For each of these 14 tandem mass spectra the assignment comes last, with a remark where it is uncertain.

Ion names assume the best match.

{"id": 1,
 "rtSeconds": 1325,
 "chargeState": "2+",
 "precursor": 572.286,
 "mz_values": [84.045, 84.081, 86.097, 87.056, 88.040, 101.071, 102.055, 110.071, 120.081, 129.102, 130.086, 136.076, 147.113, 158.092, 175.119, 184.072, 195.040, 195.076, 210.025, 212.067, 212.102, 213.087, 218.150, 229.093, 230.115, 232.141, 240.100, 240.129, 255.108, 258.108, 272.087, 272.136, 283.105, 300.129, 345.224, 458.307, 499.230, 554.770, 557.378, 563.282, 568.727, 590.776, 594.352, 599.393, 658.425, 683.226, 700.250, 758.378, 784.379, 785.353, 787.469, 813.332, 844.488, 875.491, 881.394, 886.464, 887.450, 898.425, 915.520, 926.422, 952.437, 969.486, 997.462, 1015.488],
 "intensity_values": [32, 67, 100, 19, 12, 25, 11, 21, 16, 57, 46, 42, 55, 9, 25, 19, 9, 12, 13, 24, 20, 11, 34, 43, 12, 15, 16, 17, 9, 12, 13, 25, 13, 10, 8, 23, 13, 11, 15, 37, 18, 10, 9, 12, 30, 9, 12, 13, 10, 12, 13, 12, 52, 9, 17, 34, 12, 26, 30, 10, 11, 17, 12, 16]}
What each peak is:
* 147.113 = y1
* 218.150 = y2
* 886.464 = y7
* 258.108 = b2
* 700.250 = b5
* 813.332 = b6
* 926.422 = b7
* 997.462 = b8
* 129.102 = y1-H2O
* 130.086 = y1-NH3
* 240.100 = b2-H2O
* 683.226 = b5-NH3
* 101.071 = a1
* 230.115 = a2
* 898.425 = a7
* 563.282 = precursor-H2O²⁺
* 84.045 = immonium E-H2O
* 84.081 = immonium K-NH3
* 86.097 = immonium L/I
* 102.055 = immonium E
* 136.076 = immonium Y
Candidate sequences:
- QEYEQLIAK, carrying a sodium ion in place of a proton (+21.982 Da) at an undetermined site (high)

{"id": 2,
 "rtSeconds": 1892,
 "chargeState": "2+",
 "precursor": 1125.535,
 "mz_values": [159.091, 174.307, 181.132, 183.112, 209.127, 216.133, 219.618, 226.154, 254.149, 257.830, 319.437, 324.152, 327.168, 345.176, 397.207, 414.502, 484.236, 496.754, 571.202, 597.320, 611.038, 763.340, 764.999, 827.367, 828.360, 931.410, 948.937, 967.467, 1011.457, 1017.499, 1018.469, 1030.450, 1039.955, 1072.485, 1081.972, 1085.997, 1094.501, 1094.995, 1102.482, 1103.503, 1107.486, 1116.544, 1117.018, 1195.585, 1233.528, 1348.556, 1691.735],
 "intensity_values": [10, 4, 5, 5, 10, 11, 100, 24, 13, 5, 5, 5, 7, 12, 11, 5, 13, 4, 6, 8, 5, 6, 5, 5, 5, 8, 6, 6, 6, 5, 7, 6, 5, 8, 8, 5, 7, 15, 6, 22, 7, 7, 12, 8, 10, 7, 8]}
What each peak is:
* 397.207 = y3
* 484.236 = y4
* 597.320 = y5
* 1233.528 = y10
* 1348.556 = y11
* 1691.735 = y14
* 216.133 = b2
* 345.176 = b3
* 1017.499 = b9
* 763.340 = b13²⁺
* 827.367 = b14²⁺
* 1102.482 = y9-NH3
* 327.168 = b3-H2O
* 1117.018 = precursor-NH3²⁺
Candidate sequences:
- SKELTTEIDNNIEQISSYK + a potassium ion in place of a proton (+37.956 Da) (site open) (high)

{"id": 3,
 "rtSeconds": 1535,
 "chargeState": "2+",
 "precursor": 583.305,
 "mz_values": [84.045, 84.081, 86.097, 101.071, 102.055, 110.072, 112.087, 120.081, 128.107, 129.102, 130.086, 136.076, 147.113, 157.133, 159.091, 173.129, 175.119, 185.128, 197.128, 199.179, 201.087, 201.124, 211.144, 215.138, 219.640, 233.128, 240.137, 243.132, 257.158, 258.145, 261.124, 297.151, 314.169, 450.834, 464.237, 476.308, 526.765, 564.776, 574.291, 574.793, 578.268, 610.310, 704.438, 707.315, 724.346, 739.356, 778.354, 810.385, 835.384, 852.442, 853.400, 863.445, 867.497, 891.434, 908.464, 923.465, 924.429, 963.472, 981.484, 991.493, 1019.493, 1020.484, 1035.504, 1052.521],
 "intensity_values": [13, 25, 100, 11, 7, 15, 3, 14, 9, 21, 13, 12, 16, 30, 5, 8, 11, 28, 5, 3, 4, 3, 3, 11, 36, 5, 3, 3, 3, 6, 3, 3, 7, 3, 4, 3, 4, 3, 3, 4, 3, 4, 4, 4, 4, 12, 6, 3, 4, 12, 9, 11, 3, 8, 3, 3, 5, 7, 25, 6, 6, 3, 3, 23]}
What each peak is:
* 147.113 = y1
* 739.356 = y6
* 852.442 = y7
* 981.484 = y8
* 1052.521 = y9
* 526.765 = y9²⁺
* 185.128 = b2
* 314.169 = b3
* 578.268 = b5
* 707.315 = b6
* 778.354 = b7
* 891.434 = b8
* 1019.493 = b9
* 129.102 = y1-H2O
* 130.086 = y1-NH3
* 257.158 = y2-H2O
* 258.145 = y2-NH3
* 963.472 = y8-H2O
* 1035.504 = y9-NH3
* 157.133 = a2
* 863.445 = a8
* 574.291 = precursor-H2O²⁺
* 574.793 = precursor-NH3²⁺
* 201.087 = internal AE
* 215.138 = internal EL-CO
* 243.132 = internal EL
* 84.045 = immonium E-H2O
* 84.081 = immonium K-NH3
* 86.097 = immonium L/I
* 101.071 = immonium Q
* 102.055 = immonium E
Candidate sequences:
- LAELEEALQK, carrying a sodium ion in place of a proton (+21.982 Da) at an undetermined site (high)

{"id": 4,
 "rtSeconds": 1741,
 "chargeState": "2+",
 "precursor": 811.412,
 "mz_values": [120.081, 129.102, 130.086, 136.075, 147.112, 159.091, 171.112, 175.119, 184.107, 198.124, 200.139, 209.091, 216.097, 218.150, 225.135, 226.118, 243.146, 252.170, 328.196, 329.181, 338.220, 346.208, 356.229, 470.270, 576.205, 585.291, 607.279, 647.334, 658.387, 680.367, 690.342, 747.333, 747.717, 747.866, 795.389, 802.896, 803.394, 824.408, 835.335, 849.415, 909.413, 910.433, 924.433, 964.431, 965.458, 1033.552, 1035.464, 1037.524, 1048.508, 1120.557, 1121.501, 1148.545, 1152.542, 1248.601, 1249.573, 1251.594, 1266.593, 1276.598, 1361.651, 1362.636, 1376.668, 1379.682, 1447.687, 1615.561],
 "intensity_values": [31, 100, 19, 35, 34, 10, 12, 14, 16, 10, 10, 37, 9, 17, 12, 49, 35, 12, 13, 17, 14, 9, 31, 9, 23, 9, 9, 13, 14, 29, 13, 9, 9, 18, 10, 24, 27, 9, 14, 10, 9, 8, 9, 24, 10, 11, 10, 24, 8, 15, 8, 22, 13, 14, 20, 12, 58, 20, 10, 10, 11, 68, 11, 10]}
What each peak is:
* 147.112 = y1
* 218.150 = y2
* 346.208 = y3
* 658.387 = y6
* 795.389 = y7
* 924.433 = y8
* 1037.524 = y9
* 1152.542 = y10
* 1266.593 = y11
* 1379.682 = y12
* 690.342 = y12²⁺
* 243.146 = b2
* 356.229 = b3
* 470.270 = b4
* 585.291 = b5
* 964.431 = b8
* 1035.464 = b9
* 1148.545 = b10
* 1276.598 = b11
* 129.102 = y1-H2O
* 130.086 = y1-NH3
* 200.139 = y2-H2O
* 328.196 = y3-H2O
* 329.181 = y3-NH3
* 1248.601 = y11-H2O
* 1249.573 = y11-NH3
* 1361.651 = y12-H2O
* 1362.636 = y12-NH3
* 225.135 = b2-H2O
* 226.118 = b2-NH3
* 338.220 = b3-H2O
* 680.367 = b6-H2O
* 1120.557 = a10
* 802.896 = precursor-NH3²⁺
* 803.394 = precursor-NH3²⁺+i
Candidate sequences:
- NKLNDLEDALQQAK, carrying a sodium ion in place of a proton (+21.982 Da) at an undetermined site (high)

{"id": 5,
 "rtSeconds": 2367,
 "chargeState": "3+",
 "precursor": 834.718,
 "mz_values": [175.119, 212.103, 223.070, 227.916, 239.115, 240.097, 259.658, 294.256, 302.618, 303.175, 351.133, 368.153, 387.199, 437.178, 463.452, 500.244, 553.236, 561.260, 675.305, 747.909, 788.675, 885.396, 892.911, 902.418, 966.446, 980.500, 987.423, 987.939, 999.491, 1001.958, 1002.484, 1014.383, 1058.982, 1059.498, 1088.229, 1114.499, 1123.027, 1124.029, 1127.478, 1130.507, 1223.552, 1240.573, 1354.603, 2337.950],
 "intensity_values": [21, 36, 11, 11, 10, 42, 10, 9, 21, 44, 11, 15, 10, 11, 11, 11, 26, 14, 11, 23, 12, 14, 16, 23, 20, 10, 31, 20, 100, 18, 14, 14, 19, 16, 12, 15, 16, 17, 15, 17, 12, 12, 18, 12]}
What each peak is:
* 175.119 = y1
* 303.175 = y2
* 561.260 = y4
* 675.305 = y5
* 902.418 = y7
* 999.491 = y8
* 500.244 = y8²⁺
* 1130.507 = y9
* 892.911 = y14²⁺
* 966.446 = y15²⁺
* 1001.958 = y16²⁺
* 1058.982 = y17²⁺
* 1123.027 = y18²⁺
* 885.396 = y7-NH3
* 1114.499 = y18-NH3²⁺
* 240.097 = b2-H2O
* 368.153 = b3-H2O
* 553.236 = b5-H2O
* 1014.383 = b8-H2O
* 1127.478 = b9-H2O
* 1240.573 = b10-H2O
* 1354.603 = b11-H2O
* 212.103 = internal PN
Candidate sequences:
- EQQNAFYEILNMPNLNEEQR plus a sodium ion in place of a proton (+21.982 Da), site not determined (high)

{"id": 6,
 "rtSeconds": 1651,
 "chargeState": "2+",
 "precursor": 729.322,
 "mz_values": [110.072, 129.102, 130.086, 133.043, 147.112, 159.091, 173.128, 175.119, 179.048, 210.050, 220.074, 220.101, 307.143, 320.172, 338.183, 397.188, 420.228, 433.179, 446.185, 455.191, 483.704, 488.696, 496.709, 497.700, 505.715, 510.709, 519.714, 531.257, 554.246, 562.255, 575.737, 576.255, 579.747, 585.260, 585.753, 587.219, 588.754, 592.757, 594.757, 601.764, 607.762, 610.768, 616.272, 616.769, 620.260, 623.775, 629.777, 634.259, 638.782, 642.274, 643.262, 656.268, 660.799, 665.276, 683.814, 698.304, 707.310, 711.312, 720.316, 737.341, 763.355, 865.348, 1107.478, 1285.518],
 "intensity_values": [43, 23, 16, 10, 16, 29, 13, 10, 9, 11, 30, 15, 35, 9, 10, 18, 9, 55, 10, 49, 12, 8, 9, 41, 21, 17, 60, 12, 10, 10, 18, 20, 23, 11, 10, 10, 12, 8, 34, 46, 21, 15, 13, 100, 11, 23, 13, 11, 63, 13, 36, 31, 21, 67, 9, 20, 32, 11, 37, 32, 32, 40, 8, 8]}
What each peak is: nothing assigned
Candidate sequences: not identified

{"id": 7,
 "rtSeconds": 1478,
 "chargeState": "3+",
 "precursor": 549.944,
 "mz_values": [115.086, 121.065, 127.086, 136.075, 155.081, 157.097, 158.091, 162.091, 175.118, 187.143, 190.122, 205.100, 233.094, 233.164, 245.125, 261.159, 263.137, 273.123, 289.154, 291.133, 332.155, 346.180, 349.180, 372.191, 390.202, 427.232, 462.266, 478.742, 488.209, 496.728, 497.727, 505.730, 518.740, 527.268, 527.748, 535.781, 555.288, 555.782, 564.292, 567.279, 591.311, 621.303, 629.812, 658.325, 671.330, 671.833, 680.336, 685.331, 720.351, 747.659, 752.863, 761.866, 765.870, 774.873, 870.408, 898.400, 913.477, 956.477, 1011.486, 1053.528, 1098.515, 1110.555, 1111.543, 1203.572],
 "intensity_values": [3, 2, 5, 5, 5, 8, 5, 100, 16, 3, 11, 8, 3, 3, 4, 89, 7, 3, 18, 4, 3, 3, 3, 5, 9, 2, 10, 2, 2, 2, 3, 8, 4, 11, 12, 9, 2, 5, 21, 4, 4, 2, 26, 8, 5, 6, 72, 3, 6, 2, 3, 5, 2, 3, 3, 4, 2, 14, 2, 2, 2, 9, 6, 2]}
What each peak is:
* 175.118 = y1
* 349.180 = y3
* 462.266 = y4
* 591.311 = y5
* 720.351 = y6
* 535.781 = y9²⁺
* 564.292 = y10²⁺
* 629.812 = y11²⁺
* 680.336 = y12²⁺
* 761.866 = y13²⁺
* 289.154 = b2
* 390.202 = b3
* 158.091 = y1-NH3
* 245.125 = y2-NH3
* 332.155 = y3-NH3
* 956.477 = y8-NH3
* 478.742 = y8-NH3²⁺
* 1053.528 = y9-NH3
* 527.268 = y9-NH3²⁺
* 1110.555 = y10-NH3
* 555.288 = y10-H2O²⁺
* 555.782 = y10-NH3²⁺
* 621.303 = y11-NH3²⁺
* 671.330 = y12-H2O²⁺
* 752.863 = y13-H2O²⁺
* 372.191 = b3-H2O
* 685.331 = b12-NH3²⁺
* 261.159 = a2
* 127.086 = internal GP-CO
* 155.081 = internal GP
* 205.100 = internal TM-CO
* 233.094 = internal TM
* 136.075 = immonium Y
* 671.833 = y12-H2O²⁺+i
Candidate sequences:
- (+26)-VYTMGPPREELSSR (high)

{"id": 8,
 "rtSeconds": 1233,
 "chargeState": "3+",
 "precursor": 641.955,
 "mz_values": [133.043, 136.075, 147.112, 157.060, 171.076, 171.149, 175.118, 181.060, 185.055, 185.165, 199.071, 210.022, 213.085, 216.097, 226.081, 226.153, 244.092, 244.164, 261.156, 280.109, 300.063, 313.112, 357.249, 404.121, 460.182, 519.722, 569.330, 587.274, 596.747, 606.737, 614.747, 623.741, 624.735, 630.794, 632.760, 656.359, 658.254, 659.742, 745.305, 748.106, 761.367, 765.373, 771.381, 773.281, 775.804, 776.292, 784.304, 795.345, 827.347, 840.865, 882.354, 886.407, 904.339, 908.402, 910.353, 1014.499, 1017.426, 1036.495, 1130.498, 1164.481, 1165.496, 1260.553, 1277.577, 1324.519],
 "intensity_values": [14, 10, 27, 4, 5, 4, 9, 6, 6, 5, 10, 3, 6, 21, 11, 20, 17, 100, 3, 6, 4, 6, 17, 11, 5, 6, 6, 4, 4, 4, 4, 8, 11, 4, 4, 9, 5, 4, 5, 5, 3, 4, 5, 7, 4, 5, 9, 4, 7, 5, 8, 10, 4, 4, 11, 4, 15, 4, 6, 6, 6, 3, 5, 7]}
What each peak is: nothing assigned
Candidate sequences: none found

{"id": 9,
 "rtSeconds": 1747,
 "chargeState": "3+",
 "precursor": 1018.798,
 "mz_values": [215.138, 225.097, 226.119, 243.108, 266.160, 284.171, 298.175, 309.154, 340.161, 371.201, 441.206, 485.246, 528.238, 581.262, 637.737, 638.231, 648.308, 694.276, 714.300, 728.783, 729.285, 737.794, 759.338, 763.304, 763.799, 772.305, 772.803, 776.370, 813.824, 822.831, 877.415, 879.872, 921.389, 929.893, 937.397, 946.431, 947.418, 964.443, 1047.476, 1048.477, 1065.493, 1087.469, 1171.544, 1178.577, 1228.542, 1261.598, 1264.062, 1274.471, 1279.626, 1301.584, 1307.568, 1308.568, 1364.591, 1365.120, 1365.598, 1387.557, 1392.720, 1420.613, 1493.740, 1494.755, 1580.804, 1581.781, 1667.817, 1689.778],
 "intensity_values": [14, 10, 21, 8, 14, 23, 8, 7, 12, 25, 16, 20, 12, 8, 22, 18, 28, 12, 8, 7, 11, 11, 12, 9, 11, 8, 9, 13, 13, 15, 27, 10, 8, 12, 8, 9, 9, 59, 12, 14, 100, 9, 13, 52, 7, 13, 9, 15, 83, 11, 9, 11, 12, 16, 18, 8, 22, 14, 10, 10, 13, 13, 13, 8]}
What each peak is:
* 284.171 = y2
* 371.201 = y3
* 485.246 = y4
* 648.308 = y5
* 776.370 = y6
* 877.415 = y7
* 964.443 = y8
* 1065.493 = y9
* 1178.577 = y10
* 1279.626 = y11
* 1392.720 = y12
* 1493.740 = y13
* 1580.804 = y14
* 1667.817 = y15
* 1228.542 = y21²⁺
* 1264.062 = y22²⁺
* 1307.568 = y23²⁺
* 1364.591 = y24²⁺
* 441.206 = b4
* 528.238 = b5
* 1274.471 = b11
* 1387.557 = b12
* 266.160 = y2-H2O
* 759.338 = y6-NH3
* 946.431 = y8-H2O
* 947.418 = y8-NH3
* 1047.476 = y9-H2O
* 1048.477 = y9-NH3
* 1261.598 = y11-H2O
* 309.154 = b3-H2O
* 581.262 = b6-H2O
* 215.138 = internal TL
* 225.097 = internal SH
* 226.119 = internal PQ
* 243.108 = internal QN
* 340.161 = internal PQN
* 1494.755 = y13+i
Candidate sequences:
- TPQNSADC(cam)TYNLSSTLTLTSTQYNSHK + a sodium ion in place of a proton (+21.982 Da) (site open) (high)

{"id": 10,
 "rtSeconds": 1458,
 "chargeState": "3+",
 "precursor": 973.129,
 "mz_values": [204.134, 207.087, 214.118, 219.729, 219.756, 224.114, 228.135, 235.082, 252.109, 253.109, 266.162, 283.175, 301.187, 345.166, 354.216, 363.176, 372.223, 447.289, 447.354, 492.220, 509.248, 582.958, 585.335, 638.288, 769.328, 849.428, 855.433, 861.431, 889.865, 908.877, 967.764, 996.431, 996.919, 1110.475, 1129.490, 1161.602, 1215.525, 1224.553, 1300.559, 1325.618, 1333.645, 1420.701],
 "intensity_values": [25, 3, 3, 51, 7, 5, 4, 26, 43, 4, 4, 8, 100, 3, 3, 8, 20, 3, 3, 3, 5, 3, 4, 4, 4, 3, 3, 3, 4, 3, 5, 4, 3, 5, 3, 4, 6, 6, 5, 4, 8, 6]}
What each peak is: nothing assigned
Candidate sequences: unknown

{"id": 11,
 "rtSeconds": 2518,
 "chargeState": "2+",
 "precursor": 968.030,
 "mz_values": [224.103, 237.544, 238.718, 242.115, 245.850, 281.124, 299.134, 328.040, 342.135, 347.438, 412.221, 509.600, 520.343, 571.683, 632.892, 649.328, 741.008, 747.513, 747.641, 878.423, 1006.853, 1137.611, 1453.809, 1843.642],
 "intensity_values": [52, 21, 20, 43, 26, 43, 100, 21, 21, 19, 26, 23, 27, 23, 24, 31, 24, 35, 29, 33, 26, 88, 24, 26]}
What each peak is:
* 520.343 = y4
* 1137.611 = y9
* 242.115 = b2
* 299.134 = b3
* 412.221 = b4
* 224.103 = b2-H2O
* 281.124 = b3-H2O
Candidate sequences:
- (ac)-AQGIATTIPEDLYFLIK (low)

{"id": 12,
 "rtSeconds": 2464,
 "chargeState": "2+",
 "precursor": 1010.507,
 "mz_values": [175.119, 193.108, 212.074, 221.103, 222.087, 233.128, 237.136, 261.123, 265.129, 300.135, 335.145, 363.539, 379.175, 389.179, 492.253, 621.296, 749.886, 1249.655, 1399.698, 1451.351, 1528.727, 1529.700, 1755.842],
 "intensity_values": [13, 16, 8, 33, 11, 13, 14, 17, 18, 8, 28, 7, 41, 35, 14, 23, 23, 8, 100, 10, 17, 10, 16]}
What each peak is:
* 175.119 = y1
* 1399.698 = y11
* 1528.727 = y12
* 1755.842 = y14
* 265.129 = b2
* 379.175 = b3
* 492.253 = b4
* 621.296 = b5
* 237.136 = a2
* 233.128 = internal PY-CO
* 261.123 = internal PY
Candidate sequences:
- (+26)-THNLEPYFESFINNLR (very low)

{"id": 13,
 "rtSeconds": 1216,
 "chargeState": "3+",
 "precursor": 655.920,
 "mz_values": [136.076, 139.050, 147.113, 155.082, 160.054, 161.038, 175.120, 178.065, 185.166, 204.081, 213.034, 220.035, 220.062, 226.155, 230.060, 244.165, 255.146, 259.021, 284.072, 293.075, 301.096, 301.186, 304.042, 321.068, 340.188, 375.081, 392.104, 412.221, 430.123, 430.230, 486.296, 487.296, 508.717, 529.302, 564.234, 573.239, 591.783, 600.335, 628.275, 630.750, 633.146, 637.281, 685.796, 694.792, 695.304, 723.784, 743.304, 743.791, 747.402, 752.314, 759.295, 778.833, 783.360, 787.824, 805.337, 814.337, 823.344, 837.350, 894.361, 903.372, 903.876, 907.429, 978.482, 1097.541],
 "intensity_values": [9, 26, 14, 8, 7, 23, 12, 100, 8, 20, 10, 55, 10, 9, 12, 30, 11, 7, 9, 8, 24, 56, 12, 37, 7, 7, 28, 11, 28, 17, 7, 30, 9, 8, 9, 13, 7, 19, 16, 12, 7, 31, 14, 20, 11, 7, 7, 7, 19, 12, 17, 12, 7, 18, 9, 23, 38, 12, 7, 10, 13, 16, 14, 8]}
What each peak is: nothing assigned
Candidate sequences: no peptide assigned

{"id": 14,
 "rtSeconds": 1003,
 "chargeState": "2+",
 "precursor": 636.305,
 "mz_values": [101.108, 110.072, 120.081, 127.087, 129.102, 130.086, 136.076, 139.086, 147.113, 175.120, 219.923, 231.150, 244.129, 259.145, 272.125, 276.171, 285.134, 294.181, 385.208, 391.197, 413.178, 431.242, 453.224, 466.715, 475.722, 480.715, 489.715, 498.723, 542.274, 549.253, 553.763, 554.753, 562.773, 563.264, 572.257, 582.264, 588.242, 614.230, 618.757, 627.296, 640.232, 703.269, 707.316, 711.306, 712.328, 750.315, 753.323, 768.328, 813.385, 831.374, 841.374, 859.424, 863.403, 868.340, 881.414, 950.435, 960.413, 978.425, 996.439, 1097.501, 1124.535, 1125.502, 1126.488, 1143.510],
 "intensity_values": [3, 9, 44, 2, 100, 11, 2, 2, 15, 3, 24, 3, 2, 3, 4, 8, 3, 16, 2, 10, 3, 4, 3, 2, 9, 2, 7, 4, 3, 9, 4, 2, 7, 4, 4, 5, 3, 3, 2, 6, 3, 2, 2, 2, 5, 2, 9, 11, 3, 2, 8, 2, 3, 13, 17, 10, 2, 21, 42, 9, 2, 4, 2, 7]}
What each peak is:
* 147.113 = y1
* 294.181 = y2
* 431.242 = y3
* 582.264 = y4
* 711.306 = y5
* 768.328 = y6
* 881.414 = y7
* 996.439 = y8
* 498.723 = y8²⁺
* 1124.535 = y9
* 562.773 = y9²⁺
* 276.171 = b2
* 391.197 = b3
* 841.374 = b7
* 978.425 = b8
* 489.715 = b8²⁺
* 1125.502 = b9
* 129.102 = y1-H2O
* 130.086 = y1-NH3
* 750.315 = y6-H2O
* 863.403 = y7-H2O
* 553.763 = y9-H2O²⁺
* 259.145 = b2-NH3
* 960.413 = b8-H2O
* 480.715 = b8-H2O²⁺
* 950.435 = a8
* 1097.501 = a9
* 627.296 = precursor-H2O²⁺
* 244.129 = internal KD
* 285.134 = internal HF
* 101.108 = immonium K
* 110.072 = immonium H
* 120.081 = immonium F
Candidate sequences:
- FKDLGEEHFK + a sodium ion in place of a proton (+21.982 Da) (site open) (high)

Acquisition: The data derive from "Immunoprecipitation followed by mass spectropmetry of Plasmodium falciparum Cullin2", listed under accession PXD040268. Material from Plasmodium falciparum 3D7 was analysed. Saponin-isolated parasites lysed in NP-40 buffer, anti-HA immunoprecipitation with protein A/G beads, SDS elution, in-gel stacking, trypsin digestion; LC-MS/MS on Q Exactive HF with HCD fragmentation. Sample details: material: asexual blood-stage parasites (saponin-isolated); extract: anti-HA immunoprecipitate. Digestion enzyme: trypsin. Mass spectrometer: Q Exactive HF. Fragmentation method: HCD.